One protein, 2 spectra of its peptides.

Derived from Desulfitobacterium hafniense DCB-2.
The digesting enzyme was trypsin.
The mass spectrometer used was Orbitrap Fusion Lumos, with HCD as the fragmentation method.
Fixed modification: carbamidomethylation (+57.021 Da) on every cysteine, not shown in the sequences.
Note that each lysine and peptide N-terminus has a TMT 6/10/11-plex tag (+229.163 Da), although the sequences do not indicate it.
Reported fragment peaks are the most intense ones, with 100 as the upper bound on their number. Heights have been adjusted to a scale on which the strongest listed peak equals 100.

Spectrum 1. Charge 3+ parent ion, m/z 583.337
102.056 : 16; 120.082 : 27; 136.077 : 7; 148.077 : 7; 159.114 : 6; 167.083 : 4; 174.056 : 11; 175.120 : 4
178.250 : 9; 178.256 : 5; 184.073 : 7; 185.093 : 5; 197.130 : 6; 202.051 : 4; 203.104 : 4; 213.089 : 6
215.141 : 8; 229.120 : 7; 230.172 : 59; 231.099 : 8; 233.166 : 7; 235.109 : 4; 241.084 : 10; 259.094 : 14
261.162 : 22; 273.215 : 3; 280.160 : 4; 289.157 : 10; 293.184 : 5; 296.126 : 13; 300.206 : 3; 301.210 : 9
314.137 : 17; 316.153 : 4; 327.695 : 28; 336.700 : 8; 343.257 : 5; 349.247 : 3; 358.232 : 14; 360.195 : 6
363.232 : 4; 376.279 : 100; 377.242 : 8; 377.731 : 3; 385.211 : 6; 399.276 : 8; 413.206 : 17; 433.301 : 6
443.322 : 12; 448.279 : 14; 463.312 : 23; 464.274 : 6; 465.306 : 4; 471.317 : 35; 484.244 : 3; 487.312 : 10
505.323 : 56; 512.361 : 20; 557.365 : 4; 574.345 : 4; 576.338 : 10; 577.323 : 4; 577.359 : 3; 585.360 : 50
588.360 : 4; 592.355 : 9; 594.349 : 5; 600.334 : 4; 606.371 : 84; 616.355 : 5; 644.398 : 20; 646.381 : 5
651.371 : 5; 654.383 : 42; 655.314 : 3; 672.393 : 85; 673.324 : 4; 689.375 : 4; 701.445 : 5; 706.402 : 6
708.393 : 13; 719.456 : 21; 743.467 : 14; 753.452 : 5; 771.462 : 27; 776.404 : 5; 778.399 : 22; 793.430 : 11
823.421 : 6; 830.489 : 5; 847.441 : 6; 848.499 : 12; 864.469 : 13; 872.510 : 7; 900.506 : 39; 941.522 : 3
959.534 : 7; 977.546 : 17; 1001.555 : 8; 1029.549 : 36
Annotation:
- y1, 376.28
- y2, 505.32
- y3, 606.37
- y4, 719.46
- y5, 848.50
- y6, 977.55
- b1, 301.21
- b2, 358.23
- b3, 471.32
- b4, 585.36
- b5, 672.39
- b6, 771.46
- b7, 900.51
- b8, 1029.55
- y2-H2O, 487.31
- y3-H2O, 588.36
- y4-H2O, 701.45
- y5-H2O, 830.49
- y6-H2O, 959.53
- b5-H2O, 654.38
- b6-H2O, 753.45
- a1, 273.22
- a3, 443.32
- a4, 557.37
- a5, 644.40
- a6, 743.47
- a7, 872.51
- a8, 1001.56
- internal-LT-H2O, 197.13
- internal-TQ(+0.98)-CO, 203.10
- internal-TQ(+0.98)-H2O, 213.09
- internal-LT, 215.14
- internal-VE, 229.12
- internal-TQ(+0.98), 231.10
- internal-EE-H2O, 241.08
- internal-EE, 259.09
- internal-SVE, 316.15
- immonium E, 102.06
- whole tag, 230.17
Putative IDs: {"AGINSVEELTQ(+0.98)K": 0.99}

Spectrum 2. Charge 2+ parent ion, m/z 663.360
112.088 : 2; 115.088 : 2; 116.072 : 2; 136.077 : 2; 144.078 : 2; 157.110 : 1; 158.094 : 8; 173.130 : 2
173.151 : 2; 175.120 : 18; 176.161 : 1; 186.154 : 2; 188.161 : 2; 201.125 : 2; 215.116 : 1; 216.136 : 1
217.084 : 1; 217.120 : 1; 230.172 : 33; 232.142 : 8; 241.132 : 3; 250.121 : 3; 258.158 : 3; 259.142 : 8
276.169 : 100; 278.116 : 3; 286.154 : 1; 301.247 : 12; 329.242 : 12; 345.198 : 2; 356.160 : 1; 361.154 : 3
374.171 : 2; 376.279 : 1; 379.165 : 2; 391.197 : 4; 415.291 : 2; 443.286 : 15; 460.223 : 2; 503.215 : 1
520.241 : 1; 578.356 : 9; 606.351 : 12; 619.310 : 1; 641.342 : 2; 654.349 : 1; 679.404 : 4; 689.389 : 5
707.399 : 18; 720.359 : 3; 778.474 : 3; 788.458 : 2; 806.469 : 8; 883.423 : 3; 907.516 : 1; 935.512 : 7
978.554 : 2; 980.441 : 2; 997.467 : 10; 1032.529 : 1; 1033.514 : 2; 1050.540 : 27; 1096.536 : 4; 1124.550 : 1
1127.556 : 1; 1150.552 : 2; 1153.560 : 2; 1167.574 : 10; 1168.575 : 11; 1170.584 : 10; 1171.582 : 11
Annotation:
- y1, 175.12
- y2, 276.17
- y3, 391.20
- y4, 520.24
- y5, 619.31
- y6, 720.36
- y7, 883.42
- y8, 997.47
- b1, 329.24
- b2, 443.29
- b3, 606.35
- b4, 707.40
- b5, 806.47
- b6, 935.51
- b7, 1050.54
- y1-H2O, 157.11
- y1-NH3, 158.09
- y2-H2O, 258.16
- y2-NH3, 259.14
- y3-NH3, 374.17
- y4-NH3, 503.22
- y8-NH3, 980.44
- b4-H2O, 689.39
- b5-H2O, 788.46
- b7-H2O, 1032.53
- b7-NH3, 1033.51
- a1, 301.25
- a2, 415.29
- a3, 578.36
- a4, 679.40
- a5, 778.47
- a6, 907.52
- prec-H2O^2+, 654.35
- internal-TV-CO, 173.13
- internal-TV, 201.13
- internal-DT, 217.08
- internal-NY-CO, 250.12
- internal-NY, 278.12
- internal-NYT-H2O, 361.15
- internal-NYT, 379.17
- immonium R-NH3, 112.09
- immonium Y, 136.08
- whole tag, 230.17
Putative IDs: {"VNYTVEDTR": 0.90}

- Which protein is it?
  DNA-directed RNA polymerase subunit alpha (rpoA, B8G1Z4).

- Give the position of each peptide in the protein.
  VNYTVEDTR (176-184), AGINSVEELTQK (269-280).

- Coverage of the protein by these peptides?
  21 of its 315 residues (7%).